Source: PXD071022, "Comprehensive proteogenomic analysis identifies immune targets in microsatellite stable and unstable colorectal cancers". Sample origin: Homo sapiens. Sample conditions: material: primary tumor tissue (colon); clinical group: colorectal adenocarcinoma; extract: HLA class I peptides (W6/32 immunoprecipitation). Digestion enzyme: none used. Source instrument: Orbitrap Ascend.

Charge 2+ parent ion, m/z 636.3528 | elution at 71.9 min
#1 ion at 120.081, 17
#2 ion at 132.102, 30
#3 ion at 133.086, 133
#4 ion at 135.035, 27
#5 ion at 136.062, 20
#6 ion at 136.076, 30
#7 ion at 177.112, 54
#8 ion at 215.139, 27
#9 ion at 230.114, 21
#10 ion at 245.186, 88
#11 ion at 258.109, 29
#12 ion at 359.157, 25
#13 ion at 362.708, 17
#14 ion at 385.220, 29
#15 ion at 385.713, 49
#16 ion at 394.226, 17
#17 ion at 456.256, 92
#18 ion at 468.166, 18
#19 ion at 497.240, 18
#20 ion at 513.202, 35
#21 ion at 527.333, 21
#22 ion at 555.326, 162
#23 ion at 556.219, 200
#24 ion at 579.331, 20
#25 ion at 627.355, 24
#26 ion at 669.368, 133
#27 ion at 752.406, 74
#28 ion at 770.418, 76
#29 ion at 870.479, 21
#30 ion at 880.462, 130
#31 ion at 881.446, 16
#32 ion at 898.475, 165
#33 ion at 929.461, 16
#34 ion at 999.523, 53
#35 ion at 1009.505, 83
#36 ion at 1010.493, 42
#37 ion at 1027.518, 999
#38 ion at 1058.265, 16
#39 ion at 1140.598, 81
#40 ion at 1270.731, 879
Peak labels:
132.10	y1 +L
245.19	y2 +L
456.26	b4
555.33	b5 +V
669.37	b6 +N
770.42	b7 +T
385.71	b7^2
898.48	b8 +Q
1027.52	b9 +E
1140.60	b10 +L
752.41	b7-H2O
880.46	b8-H2O
881.45	b8-NH3
1009.51	b9-H2O
1010.49	b9-NH3
527.33	a5
870.48	a8
999.52	a9
230.11	int. TQ
258.11	int. QE
359.16	int. TQE
Call: REAVVNTQELL (99%)
Mods: none
Calculated mass: 1270.6881 Da
Precursor error: +2.3 ppm
Bonds covered: 7 of 10
Source protein: Pre-mRNA-processing-splicing factor 8 (PRPF8, Q6P2Q9)
Location: 1275-1285
Organism: Homo sapiens
Neutral mass: 1270.691 Da
Residues whose order the peaks leave open: R1-V4